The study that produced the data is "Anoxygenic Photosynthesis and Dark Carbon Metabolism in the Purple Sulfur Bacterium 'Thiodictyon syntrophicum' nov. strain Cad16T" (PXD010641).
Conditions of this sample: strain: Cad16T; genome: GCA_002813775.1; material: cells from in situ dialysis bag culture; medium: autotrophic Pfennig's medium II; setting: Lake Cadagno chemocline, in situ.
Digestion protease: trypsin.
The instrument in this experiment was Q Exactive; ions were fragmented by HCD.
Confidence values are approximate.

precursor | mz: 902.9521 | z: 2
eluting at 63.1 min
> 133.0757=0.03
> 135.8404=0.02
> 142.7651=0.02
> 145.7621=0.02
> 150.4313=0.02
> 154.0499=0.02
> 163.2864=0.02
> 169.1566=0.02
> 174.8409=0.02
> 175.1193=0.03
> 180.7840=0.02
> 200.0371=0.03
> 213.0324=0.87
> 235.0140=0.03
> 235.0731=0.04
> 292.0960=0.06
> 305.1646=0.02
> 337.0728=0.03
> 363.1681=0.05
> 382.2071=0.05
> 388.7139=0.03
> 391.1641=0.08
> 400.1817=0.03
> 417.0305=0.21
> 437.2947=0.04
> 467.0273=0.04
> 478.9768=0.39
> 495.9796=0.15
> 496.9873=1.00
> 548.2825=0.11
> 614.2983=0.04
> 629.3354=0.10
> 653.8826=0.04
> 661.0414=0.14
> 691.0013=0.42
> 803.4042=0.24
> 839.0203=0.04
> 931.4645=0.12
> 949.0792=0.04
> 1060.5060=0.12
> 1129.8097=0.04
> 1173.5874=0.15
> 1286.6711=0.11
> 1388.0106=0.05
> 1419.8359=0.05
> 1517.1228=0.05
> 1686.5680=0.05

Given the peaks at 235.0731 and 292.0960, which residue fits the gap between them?
The match is glycine (G): gap 57.0229, residue mass 57.0215.

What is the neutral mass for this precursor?
A neutral mass of 1803.890 Da follows from (m/z − 1.00728) × 2.

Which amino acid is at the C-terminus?
Arginine, R.

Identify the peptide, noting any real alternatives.
SM[+15.9949]GVQIIEQPGTPFER
Conf.: secure

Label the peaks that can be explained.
{"y1": 175.1193, "b2": 235.0731, "b3": 292.0960, "a4": 363.1681, "b4": 391.1641, "y4": 548.2825, "b6-H2O": 614.2983, "y7": 803.4042, "y8": 931.4645, "y9": 1060.5060, "y10": 1173.5874, "y11": 1286.6711}

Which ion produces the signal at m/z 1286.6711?
The peak at m/z 1286.6711 is assigned to y11, which represents the last 11 residues (IIEQPGTPFER), charge 1+.

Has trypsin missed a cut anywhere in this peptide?
No.